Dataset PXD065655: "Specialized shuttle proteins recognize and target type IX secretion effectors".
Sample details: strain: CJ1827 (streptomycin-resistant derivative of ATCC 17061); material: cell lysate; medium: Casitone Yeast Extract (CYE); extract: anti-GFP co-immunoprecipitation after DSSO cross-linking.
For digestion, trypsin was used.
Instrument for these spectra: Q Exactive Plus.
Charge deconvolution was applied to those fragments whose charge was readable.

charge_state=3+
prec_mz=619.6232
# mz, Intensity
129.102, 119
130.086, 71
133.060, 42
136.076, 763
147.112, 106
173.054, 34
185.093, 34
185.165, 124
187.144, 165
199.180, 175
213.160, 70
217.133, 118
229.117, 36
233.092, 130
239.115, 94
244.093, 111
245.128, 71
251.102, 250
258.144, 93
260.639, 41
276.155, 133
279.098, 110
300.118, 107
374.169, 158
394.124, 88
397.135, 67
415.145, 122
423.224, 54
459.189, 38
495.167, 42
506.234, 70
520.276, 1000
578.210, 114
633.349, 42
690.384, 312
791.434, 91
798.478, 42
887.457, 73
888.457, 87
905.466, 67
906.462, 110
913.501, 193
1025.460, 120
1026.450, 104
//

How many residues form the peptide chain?
The peptide has 16 residues.

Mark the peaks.
  147.112 y1
  276.155 y2
  423.224 y3
  520.276 y4
  260.639 y4^2
  633.349 y5
  690.384 y6
  791.434 y7
  905.466 y8
  279.098 b2
  394.124 b3
  495.167 b4
  129.102 y1-H2O
  130.086 y1-NH3
  258.144 y2-H2O
  887.457 y8-H2O
  888.457 y8-NH3
  578.210 b5-H2O
  251.102 a2
  217.133 internal PF-CO
  229.117 internal ID
  244.093 internal DQ
  245.128 internal PF
  374.169 internal PFE
  136.076 imm(Y)

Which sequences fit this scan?
YDDTTIDQNTGLPFEK [99%]